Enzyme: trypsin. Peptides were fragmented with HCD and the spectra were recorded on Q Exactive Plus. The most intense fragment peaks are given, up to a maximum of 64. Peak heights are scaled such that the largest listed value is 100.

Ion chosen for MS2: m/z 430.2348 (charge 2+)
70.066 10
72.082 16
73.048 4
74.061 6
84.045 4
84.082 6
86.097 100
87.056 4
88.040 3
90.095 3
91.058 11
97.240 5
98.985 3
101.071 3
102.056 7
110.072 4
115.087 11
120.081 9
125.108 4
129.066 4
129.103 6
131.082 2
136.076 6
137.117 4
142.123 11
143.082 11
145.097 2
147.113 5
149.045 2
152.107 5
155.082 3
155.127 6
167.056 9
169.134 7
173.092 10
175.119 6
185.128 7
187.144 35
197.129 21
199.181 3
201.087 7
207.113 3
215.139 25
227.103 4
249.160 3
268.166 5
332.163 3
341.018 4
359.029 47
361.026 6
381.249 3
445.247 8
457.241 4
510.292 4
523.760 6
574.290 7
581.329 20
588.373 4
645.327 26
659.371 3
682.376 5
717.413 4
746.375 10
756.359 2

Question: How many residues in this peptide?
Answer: It contains 7 residues.

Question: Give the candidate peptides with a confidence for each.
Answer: LTAELM[+15.9949]R[+10.0083] (confidence 99%)

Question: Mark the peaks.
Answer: 86.097 (imm(L/I)); 187.144 (a2); 645.327 (y5); 215.139 (b2); 197.129 (b2-18); 581.329 (y5-64); 173.092 (int(TA)); 746.375 (y6); 445.247 (y3); 185.128 (y1); 102.056 (imm(E)); 201.087 (int(AE)); 574.290 (y4); 74.061 (imm(T)); 682.376 (y6-64); 268.166 (b3-18); 84.045 (imm(E-18)); 510.292 (b5-18); 381.249 (y3-64); 155.082 (int(TA-18)); 332.163 (y2); 145.097 (int(TA-28))

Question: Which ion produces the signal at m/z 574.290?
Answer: At m/z 574.290 the ion is y4, which denotes the last 4 residues (ELMR), charge 1+.